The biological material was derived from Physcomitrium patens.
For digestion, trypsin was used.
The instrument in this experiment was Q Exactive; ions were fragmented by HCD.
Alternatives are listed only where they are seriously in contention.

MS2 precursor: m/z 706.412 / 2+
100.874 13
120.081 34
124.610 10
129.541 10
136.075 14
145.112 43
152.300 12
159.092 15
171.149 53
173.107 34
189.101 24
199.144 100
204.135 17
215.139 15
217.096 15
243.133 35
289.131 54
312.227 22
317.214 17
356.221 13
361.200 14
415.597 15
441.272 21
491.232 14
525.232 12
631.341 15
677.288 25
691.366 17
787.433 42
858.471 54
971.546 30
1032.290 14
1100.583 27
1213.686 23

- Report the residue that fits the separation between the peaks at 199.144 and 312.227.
  Gap of 113.083 observed, consistent with residue mass 113.084 for leucine or isoleucine (L/I).

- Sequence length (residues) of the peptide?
  It has 14 residues.

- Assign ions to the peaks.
  204.14	y2 +GK
317.21	y3 +L
631.34	y6 +ENA
787.43	y8 +GV
858.47	y9 +A
971.55	y10 +L
1100.58	y11 +E
1213.69	y12 +L
199.14	b2 +VV
312.23	b3 +L
441.27	b4 +E
171.15	a2
215.14	int LE-CO
243.13	int LE
356.22	int LEL

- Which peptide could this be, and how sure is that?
  #1 VVLELAGVENALGK | confident

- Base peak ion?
  The ion observed at m/z 199.144 is b2. It represents the first 2 residues (VV), charge 1+.

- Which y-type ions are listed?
  y2, y3, y6, y8, y9, y10, y11 and y12.

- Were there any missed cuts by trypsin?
  Zero.